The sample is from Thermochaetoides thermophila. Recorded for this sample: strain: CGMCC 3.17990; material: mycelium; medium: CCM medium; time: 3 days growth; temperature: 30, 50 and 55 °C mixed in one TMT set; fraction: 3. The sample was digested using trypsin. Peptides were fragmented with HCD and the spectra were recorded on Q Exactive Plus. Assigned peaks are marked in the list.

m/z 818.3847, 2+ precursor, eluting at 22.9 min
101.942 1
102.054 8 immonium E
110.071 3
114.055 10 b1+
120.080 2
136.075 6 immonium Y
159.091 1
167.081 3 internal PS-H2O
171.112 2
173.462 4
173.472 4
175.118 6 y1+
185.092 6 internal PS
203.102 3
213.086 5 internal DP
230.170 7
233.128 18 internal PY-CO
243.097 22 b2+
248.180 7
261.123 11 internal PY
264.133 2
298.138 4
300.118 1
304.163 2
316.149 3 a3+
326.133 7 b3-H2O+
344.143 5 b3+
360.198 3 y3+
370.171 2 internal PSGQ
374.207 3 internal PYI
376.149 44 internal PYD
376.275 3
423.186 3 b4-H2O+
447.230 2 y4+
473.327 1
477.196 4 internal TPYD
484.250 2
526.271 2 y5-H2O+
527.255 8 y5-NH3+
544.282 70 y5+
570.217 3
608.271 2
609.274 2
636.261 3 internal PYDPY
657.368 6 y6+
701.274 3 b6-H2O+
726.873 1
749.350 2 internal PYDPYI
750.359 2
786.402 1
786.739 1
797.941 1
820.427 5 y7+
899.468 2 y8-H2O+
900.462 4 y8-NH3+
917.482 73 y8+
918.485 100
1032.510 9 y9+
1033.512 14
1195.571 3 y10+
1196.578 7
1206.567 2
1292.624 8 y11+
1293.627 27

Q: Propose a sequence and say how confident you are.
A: (ac)-AETPYDPYIPSGQR (very high, 99%)

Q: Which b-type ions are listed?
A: b1, b2 and b3.

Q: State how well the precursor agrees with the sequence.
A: Referenced to the computed m/z of 818.3861, the error is -1.7 ppm.

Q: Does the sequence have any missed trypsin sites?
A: No, none.